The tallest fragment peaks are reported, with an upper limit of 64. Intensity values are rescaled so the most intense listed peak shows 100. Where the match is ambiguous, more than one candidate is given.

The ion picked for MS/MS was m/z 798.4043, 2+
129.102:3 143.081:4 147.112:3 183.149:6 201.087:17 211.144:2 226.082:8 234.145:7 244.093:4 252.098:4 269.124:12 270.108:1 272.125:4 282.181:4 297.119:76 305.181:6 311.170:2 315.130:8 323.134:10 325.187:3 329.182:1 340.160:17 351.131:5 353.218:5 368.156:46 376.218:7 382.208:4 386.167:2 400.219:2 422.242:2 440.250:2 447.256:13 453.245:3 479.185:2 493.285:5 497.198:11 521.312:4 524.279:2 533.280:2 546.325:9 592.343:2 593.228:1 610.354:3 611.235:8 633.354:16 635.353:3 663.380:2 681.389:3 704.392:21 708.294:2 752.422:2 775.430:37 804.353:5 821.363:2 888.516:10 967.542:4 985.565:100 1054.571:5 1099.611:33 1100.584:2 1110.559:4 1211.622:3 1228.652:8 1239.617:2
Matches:
* [-17.0265]-QNAAENPIAASVAAASK: 0.99
Mods: cyclisation to pyroglutamate on the N-terminus
Formula: C67H110N20O25
Explained intensity: 87%
Bonds covered: 15 of 16
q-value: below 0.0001
Source protein: AP complex subunit beta (SMACR_06034, A0A8S8ZAG0)
Species: Sordaria macrospora
Observed mass: 1594.794 Da
Stretches of unproven order: Q1-N2
Fragment annotation: y(11) at 985.565 | b(3) at 297.119 | b(4) at 368.156 | y(9) at 775.430 | y(12) at 1099.611 | y(8) at 704.392 | internal AE at 201.087 | a(4) at 340.160 | y(7) at 633.354 | y(5) at 447.256 | a(3) at 269.124 | b(5) at 497.198 | y(10) at 888.516 | y(6) at 546.325 | b(2) at 226.082 | y(13) at 1228.652 | internal AEN at 315.130 | y(4) at 376.218 | y(2) at 234.145 | y(3) at 305.181 | internal PI-CO at 183.149 | y(11)++ at 493.285 | internal PIAA at 353.218 | b(8)-NH3 at 804.353 | b(4)-NH3 at 351.131 | internal AAE at 272.125 | internal EN at 244.093 | internal PIA at 282.181 | internal AA at 143.081 | internal NPI at 325.187 | y(1)-H2O at 129.102 | y(1) at 147.112 | y(13)-NH3 at 1211.622 | b(7) at 708.294 | internal NAAE at 386.167 | b(5)-H2O at 479.185 | internal PIAAS at 440.250 | internal PI at 211.144 | internal AASV at 329.182 | b(6)-H2O at 593.228

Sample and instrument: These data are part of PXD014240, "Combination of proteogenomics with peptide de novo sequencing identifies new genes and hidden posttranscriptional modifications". Species of origin: Sordaria macrospora. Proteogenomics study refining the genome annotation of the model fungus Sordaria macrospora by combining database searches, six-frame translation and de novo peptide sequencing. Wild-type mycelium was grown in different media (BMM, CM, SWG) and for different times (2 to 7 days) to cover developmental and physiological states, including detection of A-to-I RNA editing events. Conditions of this sample: strain: R19027 (wild type); genotype: wild type; genome: PRJNA391581; material: mycelium; time: 7 days; medium: BMM liquid medium; method: trypsin digestion, pH 8. Digested with trypsin.